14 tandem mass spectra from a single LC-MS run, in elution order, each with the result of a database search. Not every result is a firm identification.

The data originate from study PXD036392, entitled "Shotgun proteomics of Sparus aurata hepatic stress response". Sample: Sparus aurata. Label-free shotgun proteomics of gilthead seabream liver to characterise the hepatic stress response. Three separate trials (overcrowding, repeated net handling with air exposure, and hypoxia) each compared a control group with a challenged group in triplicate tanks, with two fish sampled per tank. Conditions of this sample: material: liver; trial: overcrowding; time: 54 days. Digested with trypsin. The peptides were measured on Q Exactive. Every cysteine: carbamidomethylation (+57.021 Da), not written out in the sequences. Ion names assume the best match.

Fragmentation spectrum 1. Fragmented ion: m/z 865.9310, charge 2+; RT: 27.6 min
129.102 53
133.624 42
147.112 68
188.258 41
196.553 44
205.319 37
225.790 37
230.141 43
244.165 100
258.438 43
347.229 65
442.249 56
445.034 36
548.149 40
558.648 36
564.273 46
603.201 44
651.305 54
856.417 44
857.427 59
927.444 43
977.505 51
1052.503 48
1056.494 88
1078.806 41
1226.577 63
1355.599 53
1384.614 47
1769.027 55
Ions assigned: 129.102 y1-H2O, 147.112 y1, 347.229 y3, 856.417 b7, 857.427 parent-NH3^2, 927.444 b8, 1056.494 b9, 1384.614 b12
Putative IDs:
  LEEERQAAEQAETVK | 90%
Monoisotopic mass: 1729.8483 Da
Intensity explained: 32%
Bonds covered: 5 of 14
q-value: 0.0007
Organism: Sparus aurata

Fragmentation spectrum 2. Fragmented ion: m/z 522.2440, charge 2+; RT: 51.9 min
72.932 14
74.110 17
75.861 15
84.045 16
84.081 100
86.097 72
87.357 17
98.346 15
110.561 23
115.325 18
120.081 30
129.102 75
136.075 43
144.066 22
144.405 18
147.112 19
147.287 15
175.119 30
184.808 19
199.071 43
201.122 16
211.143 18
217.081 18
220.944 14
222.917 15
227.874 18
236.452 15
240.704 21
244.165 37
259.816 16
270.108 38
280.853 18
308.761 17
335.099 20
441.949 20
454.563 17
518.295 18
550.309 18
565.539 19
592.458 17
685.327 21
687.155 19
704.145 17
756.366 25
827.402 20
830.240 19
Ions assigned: 84.045 E-H2O immonium, 120.081 F immonium, 136.075 Y immonium, 175.119 y1, 199.071 b2-H2O, 217.081 b2, 270.108 b3-H2O, 685.327 y5, 756.366 y6, 827.402 y7
Putative IDs:
  DTAAYFAER | 98%
Monoisotopic mass: 1042.4720 Da
Intensity explained: 25%
Bonds covered: 4 of 8
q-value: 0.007
Organism: Sparus aurata

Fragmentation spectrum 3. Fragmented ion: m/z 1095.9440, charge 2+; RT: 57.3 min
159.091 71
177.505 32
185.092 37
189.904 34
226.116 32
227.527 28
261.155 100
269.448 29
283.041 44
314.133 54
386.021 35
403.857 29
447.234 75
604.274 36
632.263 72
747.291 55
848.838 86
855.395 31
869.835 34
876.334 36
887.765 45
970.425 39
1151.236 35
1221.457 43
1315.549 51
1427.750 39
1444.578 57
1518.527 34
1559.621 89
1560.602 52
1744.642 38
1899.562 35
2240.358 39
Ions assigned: 159.091 W immonium, 185.092 b2-H2O, 261.155 y2, 314.133 b3-H2O, 447.234 y3, 604.274 a5, 632.263 b5, 747.291 b6, 848.838 y14^2, 855.395 y7, 876.334 b7, 970.425 y8, 1221.457 b10, 1315.549 y11, 1444.578 y12, 1559.621 y13, 1744.642 b15
Putative IDs:
  TTEYHDETEDDSSSFWNK | 90%
Monoisotopic mass: 2189.8662 Da
Intensity explained: 63%
Bonds covered: 8 of 17
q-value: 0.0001

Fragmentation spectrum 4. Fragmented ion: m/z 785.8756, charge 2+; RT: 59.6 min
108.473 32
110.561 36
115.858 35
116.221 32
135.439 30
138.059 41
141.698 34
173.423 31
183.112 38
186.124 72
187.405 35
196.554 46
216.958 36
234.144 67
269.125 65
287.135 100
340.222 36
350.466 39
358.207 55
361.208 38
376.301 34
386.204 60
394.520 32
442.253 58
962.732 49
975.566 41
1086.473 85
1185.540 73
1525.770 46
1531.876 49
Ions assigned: 234.144 y2, 269.125 b3-H2O, 287.135 b3, 358.207 a4, 386.204 b4, 1086.473 y9, 1185.540 y10
Putative IDs:
  ATNVVMNYSEVESK | 90%
Monoisotopic mass: 1569.7345 Da
Intensity explained: 35%
Bonds covered: 4 of 13
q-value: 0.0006
Organism: Sparus aurata

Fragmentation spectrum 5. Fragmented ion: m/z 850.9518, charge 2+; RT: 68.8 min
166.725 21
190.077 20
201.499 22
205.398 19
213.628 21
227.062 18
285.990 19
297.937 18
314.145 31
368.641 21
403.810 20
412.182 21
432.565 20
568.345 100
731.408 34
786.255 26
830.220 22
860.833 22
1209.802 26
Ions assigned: 314.145 b4, 568.345 y5, 731.408 y6
Putative IDs:
  NGAALTNSIQYPPVQK | 60%

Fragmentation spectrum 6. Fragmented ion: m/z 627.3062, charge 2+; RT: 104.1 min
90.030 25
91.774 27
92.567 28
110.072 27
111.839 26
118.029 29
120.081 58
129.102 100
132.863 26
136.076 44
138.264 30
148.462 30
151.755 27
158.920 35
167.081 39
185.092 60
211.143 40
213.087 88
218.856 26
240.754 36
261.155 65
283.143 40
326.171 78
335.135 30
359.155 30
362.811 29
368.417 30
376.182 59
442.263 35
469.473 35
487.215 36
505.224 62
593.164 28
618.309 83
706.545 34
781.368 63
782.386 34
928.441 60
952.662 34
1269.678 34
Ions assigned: 120.081 F immonium, 129.102 y1-H2O, 136.076 Y immonium, 185.092 a2, 211.143 int. PL, 213.087 b2, 261.155 y2, 326.171 b3, 359.155 y3-NH3, 376.182 y3, 487.215 y4-H2O, 505.224 y4, 618.309 y5, 781.368 y6, 928.441 y7
Putative IDs:
  DPLFYLEDNK | 99%
Monoisotopic mass: 1252.5976 Da
Intensity explained: 55%
Bonds covered: 7 of 9
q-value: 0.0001
Organism: Sparus aurata

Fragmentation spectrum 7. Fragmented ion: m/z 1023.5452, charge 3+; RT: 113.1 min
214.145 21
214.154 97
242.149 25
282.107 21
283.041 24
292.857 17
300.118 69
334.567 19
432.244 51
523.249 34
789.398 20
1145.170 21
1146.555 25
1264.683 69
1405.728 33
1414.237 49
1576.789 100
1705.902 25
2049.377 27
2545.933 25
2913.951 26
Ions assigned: 214.154 a2, 242.149 b2, 282.107 int. PSD-H2O, 300.118 int. PSD, 432.244 y4, 523.249 b5-H2O, 1146.555 y10, 1264.683 y24^2, 1405.728 y27-NH3^2, 1414.237 y27^2, 1576.789 y14
Putative IDs:
  QLPSDPSATGILALKPAVYEEVQQTPSTK | 60%

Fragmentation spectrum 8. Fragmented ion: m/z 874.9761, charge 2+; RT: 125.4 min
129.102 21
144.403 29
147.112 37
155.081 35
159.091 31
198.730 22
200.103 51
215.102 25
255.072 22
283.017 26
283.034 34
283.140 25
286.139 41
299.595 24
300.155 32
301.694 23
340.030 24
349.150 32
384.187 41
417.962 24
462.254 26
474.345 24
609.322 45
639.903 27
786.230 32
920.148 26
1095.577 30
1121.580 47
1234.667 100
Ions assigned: 129.102 y1-H2O, 147.112 y1, 200.103 b2, 283.140 b3-H2O, 300.155 int. IAD, 384.187 b4-H2O, 462.254 y4, 609.322 y5, 1121.580 y10, 1234.667 y11
Putative IDs:
  QATTIIADNIVFLSDK | 90%
Monoisotopic mass: 1747.9356 Da
Intensity explained: 44%
Bonds covered: 6 of 15
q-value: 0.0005
Organism: Sparus aurata

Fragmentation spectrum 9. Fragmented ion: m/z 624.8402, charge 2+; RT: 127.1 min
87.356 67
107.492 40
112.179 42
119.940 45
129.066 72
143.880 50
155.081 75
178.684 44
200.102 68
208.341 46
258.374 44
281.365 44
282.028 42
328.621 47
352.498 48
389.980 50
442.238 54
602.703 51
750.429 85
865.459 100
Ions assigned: 129.066 b2, 200.102 b3, 750.429 y5, 865.459 y6
Putative IDs:
  GAAAIDLLYWR | 90%
Monoisotopic mass: 1247.6663 Da
Intensity explained: 29%
Bonds covered: 4 of 10
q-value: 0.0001
Organism: Sparus aurata

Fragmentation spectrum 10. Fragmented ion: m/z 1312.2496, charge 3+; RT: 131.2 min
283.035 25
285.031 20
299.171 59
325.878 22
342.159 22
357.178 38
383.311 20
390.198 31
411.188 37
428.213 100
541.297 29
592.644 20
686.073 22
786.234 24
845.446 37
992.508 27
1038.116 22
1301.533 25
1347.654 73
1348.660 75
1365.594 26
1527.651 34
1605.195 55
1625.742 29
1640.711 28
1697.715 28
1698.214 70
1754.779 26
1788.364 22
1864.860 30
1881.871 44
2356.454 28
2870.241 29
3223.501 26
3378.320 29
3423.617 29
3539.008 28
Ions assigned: 299.171 b3, 357.178 int. LNE, 390.198 y3, 411.188 b4-NH3, 428.213 b4, 541.297 b5, 845.446 y7, 992.508 y8, 1347.654 y11, 1348.660 y11 13C, 1697.715 y28^2, 1698.214 y28^2 13C, 1881.871 y15
Putative IDs:
  ALNEIDAGVCEDMTYEEIQENYPEEFALRDQDK | 90%
Monoisotopic mass: 3933.7197 Da
Intensity explained: 50%
Bonds covered: 8 of 32
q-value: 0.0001

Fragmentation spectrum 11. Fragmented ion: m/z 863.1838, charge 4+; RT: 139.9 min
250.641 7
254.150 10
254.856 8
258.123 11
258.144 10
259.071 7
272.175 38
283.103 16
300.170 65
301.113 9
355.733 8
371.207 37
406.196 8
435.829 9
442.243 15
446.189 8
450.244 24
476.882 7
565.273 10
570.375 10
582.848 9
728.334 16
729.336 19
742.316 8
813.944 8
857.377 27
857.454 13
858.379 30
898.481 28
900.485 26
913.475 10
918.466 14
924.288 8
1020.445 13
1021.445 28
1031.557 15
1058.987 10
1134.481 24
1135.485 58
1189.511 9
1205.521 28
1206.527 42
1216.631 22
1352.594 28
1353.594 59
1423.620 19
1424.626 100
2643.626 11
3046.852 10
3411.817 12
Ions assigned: 258.144 y2-NH3, 446.189 b5, 813.944 y14^2, 918.466 y7, 1031.557 y8, 1216.631 y10
Putative IDs:
  SASAEALSSAVSEYRDQAPTVLGQLTELYHQK | 60%
Apparently also in the isolation window: LWAFANYEYDAFGR (2+, m/z 861.90): 300.170 b2, 371.207 b3, 450.244 y4, 565.273 y5, 728.334 y6, 857.377 y7, 1020.445 y8, 1134.481 y9, 1205.521 y10, 1352.594 y11, 1423.620 y12

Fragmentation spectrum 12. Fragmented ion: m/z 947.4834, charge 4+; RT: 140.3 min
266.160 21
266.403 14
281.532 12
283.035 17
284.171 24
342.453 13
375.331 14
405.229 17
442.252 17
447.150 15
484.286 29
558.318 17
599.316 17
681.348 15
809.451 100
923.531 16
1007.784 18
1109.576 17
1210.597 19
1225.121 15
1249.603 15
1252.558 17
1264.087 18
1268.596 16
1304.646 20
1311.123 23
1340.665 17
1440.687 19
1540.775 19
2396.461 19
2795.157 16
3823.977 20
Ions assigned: 266.160 y2-H2O, 284.171 y2, 405.229 y7^2, 484.286 y4, 599.316 y5, 809.451 y7, 1210.597 b11, 1311.123 b24-NH3^2, 1440.687 b13
Putative IDs:
  TATEEEVLHSITEVNENSSFHGLIVQLPLDSIHK | 60%

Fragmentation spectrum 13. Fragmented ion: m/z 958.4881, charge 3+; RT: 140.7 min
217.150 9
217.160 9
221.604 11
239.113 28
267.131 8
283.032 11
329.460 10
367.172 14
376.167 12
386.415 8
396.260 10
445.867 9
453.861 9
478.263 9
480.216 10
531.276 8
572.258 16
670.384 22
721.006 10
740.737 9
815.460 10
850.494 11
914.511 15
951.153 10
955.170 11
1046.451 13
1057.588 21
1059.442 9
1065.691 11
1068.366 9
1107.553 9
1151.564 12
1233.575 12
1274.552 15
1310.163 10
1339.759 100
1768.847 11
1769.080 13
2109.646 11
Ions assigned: 239.113 b2, 367.172 b3, 376.167 int. PMF, 396.260 int. IPGK, 480.216 b8^2, 572.258 b10^2, 670.384 y12^2, 815.460 y7, 914.511 y16^2, 1046.451 b9, 1057.588 y9, 1274.552 b11, 1339.759 y12
Putative IDs:
  THQYDTNVSPMFIPGKIEEVVLEAR | 90%
Monoisotopic mass: 2872.4429 Da
Intensity explained: 52%
Bonds covered: 9 of 24
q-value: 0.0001
Organism: Sparus aurata

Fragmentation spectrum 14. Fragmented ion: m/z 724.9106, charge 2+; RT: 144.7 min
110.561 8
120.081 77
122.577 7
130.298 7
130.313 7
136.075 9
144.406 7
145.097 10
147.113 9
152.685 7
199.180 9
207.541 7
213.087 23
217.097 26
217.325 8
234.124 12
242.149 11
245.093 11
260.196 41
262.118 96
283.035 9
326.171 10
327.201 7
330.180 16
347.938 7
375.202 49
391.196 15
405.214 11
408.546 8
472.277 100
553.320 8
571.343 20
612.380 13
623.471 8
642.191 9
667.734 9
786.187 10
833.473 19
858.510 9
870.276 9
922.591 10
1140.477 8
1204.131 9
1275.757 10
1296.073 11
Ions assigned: 120.081 F immonium, 136.075 Y immonium, 147.113 y1, 213.087 int. PD, 234.124 a2, 242.149 int. LQ, 245.093 b2-NH3, 260.196 y2, 262.118 b2, 326.171 int. PDI, 375.202 b3, 391.196 int. QYV, 405.214 int. LQY, 472.277 y4, 571.343 y5, 833.473 y7
Putative IDs:
  FNLLQYVVPDIK | 99%
Monoisotopic mass: 1447.8075 Da
Intensity explained: 65%
Bonds covered: 7 of 11
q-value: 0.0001
Organism: Sparus aurata